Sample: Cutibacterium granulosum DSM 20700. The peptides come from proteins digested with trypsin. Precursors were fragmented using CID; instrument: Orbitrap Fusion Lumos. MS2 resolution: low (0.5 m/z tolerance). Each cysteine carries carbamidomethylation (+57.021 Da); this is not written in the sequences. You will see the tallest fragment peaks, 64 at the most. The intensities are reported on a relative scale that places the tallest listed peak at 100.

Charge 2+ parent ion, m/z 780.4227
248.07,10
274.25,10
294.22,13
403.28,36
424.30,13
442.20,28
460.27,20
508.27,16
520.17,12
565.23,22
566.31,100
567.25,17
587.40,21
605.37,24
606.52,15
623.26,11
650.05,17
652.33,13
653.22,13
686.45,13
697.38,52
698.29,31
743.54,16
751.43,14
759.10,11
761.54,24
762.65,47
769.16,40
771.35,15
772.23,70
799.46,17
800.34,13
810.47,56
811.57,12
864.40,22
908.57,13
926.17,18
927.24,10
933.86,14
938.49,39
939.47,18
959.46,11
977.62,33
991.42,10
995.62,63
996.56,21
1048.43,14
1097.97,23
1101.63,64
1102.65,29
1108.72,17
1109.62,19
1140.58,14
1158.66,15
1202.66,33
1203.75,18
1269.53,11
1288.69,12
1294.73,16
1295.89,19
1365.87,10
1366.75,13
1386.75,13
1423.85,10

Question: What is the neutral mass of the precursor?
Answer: The calculation (m/z − 1.00728) × 2 returns 1558.831 Da.

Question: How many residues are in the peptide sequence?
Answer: The peptide is 14 residues long.

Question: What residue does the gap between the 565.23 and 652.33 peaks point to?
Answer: Subtraction gives 87.10, which matches the residue mass of serine (S) (87.03).

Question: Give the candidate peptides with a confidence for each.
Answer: HGAWLSFPGVLTFK - near certain, 99%

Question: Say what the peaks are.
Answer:
248.07 b3-H2O
294.22 y2
424.30 a4
508.27 y4
565.23 b5
652.33 b6
743.54 y7-H2O
761.54 y7
799.46 b7
908.57 y8
995.62 y9
996.56 y9 iso1
1108.72 y10
1294.73 y11
1365.87 y12